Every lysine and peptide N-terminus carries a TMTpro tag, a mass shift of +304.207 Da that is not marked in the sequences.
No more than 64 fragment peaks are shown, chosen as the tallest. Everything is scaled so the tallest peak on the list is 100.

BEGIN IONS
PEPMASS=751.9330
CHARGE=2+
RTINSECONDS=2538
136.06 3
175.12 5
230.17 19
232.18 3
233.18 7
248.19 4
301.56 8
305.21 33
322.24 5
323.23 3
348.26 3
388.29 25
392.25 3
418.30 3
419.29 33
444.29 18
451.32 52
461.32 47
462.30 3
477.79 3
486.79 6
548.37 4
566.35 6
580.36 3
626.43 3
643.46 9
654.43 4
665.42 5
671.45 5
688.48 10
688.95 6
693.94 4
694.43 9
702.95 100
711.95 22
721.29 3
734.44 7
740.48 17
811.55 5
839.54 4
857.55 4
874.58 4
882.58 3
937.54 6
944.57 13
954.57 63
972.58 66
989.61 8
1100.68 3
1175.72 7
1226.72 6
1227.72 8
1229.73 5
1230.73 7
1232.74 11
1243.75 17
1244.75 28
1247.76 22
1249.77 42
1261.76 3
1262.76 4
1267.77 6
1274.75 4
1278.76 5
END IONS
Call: RPLS[Phospho]VDK (confidence 99%)
PTMs: phosphorylation on S4
Mass error: -0.0 ppm
Share of listed intensity explained: 43%
Bond coverage: 5 of 6
Neutral mass: 1501.851 Da
Order not shown by the fragments: P2-L3
What each peak is:
m/z 305.21: intact tag
m/z 451.32: y1
m/z 461.32: b1
m/z 477.79: b6-H3PO4(2+)
m/z 566.35: y2
m/z 643.46: a3
m/z 654.43: b3-NH3
m/z 665.42: y3
m/z 671.45: b3
m/z 702.95: precursor-H3PO4(2+)
m/z 734.44: y4-H3PO4
m/z 740.48: b4-H3PO4
m/z 839.54: b5-H3PO4
m/z 944.57: y6-H3PO4
m/z 954.57: b6-H3PO4

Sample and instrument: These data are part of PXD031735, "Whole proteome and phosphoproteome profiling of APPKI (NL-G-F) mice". Sample species: Mus musculus. Sample conditions: material: brain. The protease used was trypsin. MS2 spectra: HCD, acquired on Q Exactive HF.